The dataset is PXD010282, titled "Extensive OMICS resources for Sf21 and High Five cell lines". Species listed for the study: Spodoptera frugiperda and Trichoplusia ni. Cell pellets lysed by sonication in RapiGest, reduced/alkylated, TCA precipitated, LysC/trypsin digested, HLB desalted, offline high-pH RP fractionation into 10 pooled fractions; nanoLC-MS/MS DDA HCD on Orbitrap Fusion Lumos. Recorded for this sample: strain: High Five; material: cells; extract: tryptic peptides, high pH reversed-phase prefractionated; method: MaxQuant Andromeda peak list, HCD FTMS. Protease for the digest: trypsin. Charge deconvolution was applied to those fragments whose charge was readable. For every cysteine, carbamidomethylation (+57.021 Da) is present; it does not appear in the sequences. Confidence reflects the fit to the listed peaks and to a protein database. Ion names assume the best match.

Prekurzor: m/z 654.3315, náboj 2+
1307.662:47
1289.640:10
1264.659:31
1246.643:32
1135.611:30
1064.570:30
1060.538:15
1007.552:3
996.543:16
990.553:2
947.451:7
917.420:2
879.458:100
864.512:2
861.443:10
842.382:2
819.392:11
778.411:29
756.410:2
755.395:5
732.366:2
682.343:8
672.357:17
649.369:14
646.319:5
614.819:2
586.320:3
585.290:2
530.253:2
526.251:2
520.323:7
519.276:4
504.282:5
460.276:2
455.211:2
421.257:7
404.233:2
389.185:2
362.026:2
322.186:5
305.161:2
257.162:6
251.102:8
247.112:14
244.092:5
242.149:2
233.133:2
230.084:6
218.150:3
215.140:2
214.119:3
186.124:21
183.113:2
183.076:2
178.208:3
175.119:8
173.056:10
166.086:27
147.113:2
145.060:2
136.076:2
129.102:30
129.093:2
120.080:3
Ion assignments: y1 (175.119) | y2 (322.186) | y3 (421.257) | y4 (520.323) | y5 (649.369) | y6 (778.411) | y7 (879.458) | y8 (1007.552) | y8++ (504.282) | y9 (1064.570) | y10 (1135.611) | b1 (173.056) | b2 (244.092) | b5 (530.253) | y2-NH3 (305.161) | y3-NH3 (404.233) | y7-H2O (861.443) | a1 (145.060) | precursor (1307.662) | internal GK (186.124) | internal AGK (257.162) | immonium F (120.080)
Peptide matches:
* [Carbamyl]-EAGKTEEVVFR	good
Modifications: carbamylation on the N-terminus; Elemental formula: C56H90N16O20; Calculated mass: 1306.6517 Da; Share of listed intensity explained: 54%; Backbone bonds with an ion: 10 of 10; Neutral mass: 1306.648 Da; Order not shown by the fragments: none